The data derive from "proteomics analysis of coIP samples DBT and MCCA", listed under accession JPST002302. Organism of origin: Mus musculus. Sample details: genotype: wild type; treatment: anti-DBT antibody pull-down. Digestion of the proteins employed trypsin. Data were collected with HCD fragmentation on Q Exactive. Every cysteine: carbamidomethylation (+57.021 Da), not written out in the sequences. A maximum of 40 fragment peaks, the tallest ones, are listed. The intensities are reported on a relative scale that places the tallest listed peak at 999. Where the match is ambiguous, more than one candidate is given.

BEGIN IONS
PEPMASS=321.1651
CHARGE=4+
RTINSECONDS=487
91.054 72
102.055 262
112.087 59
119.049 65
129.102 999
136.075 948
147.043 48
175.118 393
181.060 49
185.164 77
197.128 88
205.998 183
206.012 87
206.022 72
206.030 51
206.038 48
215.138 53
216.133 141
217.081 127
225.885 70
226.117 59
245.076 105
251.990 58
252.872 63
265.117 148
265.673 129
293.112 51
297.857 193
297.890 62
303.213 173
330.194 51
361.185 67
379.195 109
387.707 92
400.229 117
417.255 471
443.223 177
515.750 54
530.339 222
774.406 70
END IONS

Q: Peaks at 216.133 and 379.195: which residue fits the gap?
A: Peak-to-peak difference 163.062; matches tyrosine (Y), residue mass 163.063.

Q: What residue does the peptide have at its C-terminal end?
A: R = arginine.

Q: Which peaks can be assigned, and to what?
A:
175.118 y1 +R
303.213 y2 +K
417.255 y3 +N
530.339 y4 +I
265.673 y4++
330.194 y5++ +E
774.406 y6 +D
387.707 y6++
216.133 b2 +SK
379.195 b3 +Y
400.229 y3-NH3
443.223 y7-H2O++
361.185 b3-H2O
217.081 internal ED-CO
245.076 internal ED
265.117 internal YE-CO
293.112 internal YE
102.055 imm(E)
112.087 imm(R-NH3)
136.075 imm(Y)

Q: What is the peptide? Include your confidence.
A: SKYEDEINKR
P(correct): 99%

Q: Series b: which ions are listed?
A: b2 and b3.

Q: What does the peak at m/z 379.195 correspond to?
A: At m/z 379.195 the ion is b3, which denotes the first 3 residues (SKY), charge 1+.

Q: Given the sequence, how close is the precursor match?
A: The expected m/z is 321.1663, making the error -3.7 ppm.